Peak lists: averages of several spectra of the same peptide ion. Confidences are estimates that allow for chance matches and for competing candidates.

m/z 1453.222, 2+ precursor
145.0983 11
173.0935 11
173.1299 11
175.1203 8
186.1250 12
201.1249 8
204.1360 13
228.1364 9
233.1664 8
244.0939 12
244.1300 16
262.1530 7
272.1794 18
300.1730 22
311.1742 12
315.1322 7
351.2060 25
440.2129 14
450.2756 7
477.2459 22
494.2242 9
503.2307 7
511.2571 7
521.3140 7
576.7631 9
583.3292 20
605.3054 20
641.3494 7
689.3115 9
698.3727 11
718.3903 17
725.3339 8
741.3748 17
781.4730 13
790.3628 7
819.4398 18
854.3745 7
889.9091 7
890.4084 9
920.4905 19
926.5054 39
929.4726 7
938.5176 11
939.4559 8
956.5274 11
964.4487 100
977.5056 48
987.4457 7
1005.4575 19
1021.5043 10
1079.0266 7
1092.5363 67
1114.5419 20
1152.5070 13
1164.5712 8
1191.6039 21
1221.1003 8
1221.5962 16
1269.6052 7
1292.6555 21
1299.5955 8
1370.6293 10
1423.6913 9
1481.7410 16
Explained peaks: y1 +R at 175.1203, y2 +S at 262.1530, y4 +SQ at 477.2459, y5 +Q at 605.3054, y6 +L at 718.3903, y7 +T at 819.4398, y8 +T at 920.4905, y9 +G at 977.5056, y10 +D at 1092.5363, y11 +V at 1191.6039, y12 +T at 1292.6555, b2 +WL at 300.1730, b7 at 641.3494, b10 +LTT at 956.5274, b10-H2O at 938.5176, a2 at 272.1794, internal PVN at 311.1742, internal NEA at 315.1322, internal PVNE at 440.2129, internal PVNEA at 511.2571
Suggested sequence: WLVGGGALTTPVNEAM(+15.99)TVDGTTLQSQSR
ID confidence: 0.95
Modifications: oxidation on M16
Share of listed intensity explained: 39%
Residues whose order the peaks leave open: W1-L2, V3-A7, L8-T10, P11-M16, S25-Q26

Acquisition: The sample derives from Escherichia coli. Spectra were acquired by HCD fragmentation.